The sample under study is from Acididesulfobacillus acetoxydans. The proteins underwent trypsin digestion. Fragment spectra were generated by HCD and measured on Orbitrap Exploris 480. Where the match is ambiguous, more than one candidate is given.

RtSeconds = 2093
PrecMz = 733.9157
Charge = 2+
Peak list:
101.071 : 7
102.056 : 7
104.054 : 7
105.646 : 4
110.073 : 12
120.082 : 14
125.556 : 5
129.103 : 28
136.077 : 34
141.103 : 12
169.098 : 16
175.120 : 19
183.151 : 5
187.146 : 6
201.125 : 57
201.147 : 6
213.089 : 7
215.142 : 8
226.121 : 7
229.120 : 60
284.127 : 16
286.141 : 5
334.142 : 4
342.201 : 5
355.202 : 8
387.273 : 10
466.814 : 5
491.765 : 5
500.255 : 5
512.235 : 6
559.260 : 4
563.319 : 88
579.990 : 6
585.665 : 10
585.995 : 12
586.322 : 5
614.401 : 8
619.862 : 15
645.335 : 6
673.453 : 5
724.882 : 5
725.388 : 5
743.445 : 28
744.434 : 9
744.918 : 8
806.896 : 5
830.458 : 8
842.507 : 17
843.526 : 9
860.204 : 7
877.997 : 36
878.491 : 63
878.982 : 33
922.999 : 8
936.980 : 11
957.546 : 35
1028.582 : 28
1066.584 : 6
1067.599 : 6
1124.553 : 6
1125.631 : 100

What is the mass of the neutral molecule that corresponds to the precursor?
1465.817 Da, found by subtracting 1.00728 from the m/z and multiplying the difference by 2.

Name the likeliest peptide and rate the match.
DILPADVEQVVIR (0.99)

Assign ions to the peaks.
175.120: y1
387.273: y3
614.401: y5
743.445: y6
842.507: y7
957.546: y8
1028.582: y9
1125.631: y10
563.319: y10^2
619.862: y11^2
229.120: b2
342.201: b3
201.125: a2
141.103: int. PA-CO
169.098: int. PA
284.127: int. PAD
286.141: int. ADV
512.235: int. PADVE
101.071: immonium Q
102.056: immonium E

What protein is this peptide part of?
DNA polymerase III subunit delta (DEACI_0012, A0A8S0X2P7), residues 196 to 208.

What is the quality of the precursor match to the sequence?
Theoretical m/z = 733.9143, thus error = +1.9 ppm.

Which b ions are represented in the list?
b2 and b3.